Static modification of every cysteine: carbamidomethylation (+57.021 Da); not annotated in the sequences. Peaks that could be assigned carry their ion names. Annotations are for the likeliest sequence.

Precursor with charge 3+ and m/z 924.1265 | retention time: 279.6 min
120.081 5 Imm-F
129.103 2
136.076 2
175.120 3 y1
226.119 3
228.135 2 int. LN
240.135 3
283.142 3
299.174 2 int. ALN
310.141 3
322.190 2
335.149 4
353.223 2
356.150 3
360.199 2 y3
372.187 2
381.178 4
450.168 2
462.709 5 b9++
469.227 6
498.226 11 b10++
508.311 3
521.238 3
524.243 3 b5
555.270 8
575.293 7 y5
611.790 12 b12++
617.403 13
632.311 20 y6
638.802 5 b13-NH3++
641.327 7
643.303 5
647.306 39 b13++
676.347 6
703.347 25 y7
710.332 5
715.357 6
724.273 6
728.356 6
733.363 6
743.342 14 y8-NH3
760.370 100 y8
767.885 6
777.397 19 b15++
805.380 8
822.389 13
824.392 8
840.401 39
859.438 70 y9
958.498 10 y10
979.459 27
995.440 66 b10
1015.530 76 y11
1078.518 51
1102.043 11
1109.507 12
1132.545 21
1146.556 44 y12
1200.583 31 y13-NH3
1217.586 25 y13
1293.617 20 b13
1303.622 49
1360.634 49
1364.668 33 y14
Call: LSHDADADVALNAIFAMGVVGAGTNNAR
Conf.: firm
Modified residues: none | Theoretical neutral mass: 2769.3504 Da | Explained intensity: 61% | Bond coverage: 17 of 27 | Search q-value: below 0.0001 | Stretches of unproven order: L1-A5, D6-V9, L11-N12, T24-N25, N26-A27

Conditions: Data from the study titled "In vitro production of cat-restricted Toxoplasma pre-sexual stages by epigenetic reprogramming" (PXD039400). The study covers Homo sapiens and Toxoplasma gondii RH. Digestion was done with trypsin. Acquisition instrument: Q Exactive HF.